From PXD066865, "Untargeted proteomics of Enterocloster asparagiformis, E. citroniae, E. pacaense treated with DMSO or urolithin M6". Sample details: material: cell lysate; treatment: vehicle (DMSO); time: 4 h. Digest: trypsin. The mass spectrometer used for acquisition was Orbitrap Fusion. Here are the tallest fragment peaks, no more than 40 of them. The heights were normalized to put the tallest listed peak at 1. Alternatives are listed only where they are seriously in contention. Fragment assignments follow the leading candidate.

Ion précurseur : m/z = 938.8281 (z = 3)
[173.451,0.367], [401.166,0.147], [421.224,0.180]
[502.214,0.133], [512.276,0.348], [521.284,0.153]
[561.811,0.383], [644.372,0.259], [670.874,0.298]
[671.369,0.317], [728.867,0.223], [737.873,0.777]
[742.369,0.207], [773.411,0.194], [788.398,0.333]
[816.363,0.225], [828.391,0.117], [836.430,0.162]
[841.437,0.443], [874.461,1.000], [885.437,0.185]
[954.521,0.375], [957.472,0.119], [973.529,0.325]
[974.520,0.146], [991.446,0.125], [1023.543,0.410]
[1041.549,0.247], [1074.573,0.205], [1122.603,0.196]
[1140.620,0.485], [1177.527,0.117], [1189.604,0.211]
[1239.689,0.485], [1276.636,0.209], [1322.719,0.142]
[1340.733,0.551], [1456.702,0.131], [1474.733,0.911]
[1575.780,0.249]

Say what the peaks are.
- y7, 644.372
- y8, 773.411
- y9, 874.461
- y10, 973.529
- y11, 1074.573
- y12, 1189.604
- y13, 1276.636
- y15, 1474.733
- y15 2+, 737.873
- y16, 1575.780
- y16 2+, 788.398
- b7, 742.369
- b8, 841.437
- b8 2+, 421.224
- b9, 954.521
- b10, 1041.549
- b10 2+, 521.284
- b11, 1140.620
- b12, 1239.689
- b13, 1340.733
- b13 2+, 670.874
- y15-H2O 2+, 728.867
- b10-H2O, 1023.543
- b10-H2O 2+, 512.276
- b11-H2O, 1122.603
- b11-H2O 2+, 561.811
- b13-H2O, 1322.719
- int PTSD, 401.166
- int PTSDT, 502.214

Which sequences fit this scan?
KLDDAQAVLSVVTPTSDTVTEANVAAAK (confidence 99%)

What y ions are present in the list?
y7, y8, y9, y10, y11, y12, y13, y15 and y16.